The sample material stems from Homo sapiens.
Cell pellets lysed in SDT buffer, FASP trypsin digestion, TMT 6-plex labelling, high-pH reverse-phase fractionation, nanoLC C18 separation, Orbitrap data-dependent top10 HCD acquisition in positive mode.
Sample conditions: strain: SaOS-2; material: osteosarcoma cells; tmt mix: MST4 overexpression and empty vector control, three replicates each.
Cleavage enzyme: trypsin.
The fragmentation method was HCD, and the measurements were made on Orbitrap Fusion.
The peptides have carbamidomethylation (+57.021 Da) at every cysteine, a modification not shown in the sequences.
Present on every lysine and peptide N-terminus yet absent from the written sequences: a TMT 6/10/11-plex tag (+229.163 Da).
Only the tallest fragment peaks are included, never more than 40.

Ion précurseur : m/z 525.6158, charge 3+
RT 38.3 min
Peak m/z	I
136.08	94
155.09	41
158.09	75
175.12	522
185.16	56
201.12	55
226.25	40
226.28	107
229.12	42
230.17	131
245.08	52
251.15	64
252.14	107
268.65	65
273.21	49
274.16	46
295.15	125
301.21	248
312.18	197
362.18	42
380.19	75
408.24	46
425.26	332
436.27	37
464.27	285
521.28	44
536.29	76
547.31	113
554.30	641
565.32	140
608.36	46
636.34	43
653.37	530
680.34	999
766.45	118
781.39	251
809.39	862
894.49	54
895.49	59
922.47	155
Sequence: AYTDELVELHR (very high)
Mods: only the fixed ones; Chemical formula: C67[13C]4H112N17[15N]O22; Share of listed intensity explained: 92%; Protein match: Protein ENL (MLLT1, Q03111); Order not fixed by the main ion series: none
Matched peaks: immonium Y 136.08 | y1-NH3 158.09 | y1 175.12 | VE-CO internal 201.12 | VE internal 229.12 | cleaved tag 230.17 | DE internal 245.08 | LH internal 251.15 | y4-H2O²⁺ 268.65 | a1 273.21 | y2-NH3 295.15 | b1 301.21 | y2 312.18 | ELH-H2O internal 362.18 | ELH internal 380.19 | y3-NH3 408.24 | y3 425.26 | a2 436.27 | b2 464.27 | y4-H2O 536.29 | b3-H2O 547.31 | y4 554.30 | b3 565.32 | y5 653.37 | b4 680.34 | y6 766.45 | a5 781.39 | b5 809.39 | y7 895.49 | b6 922.47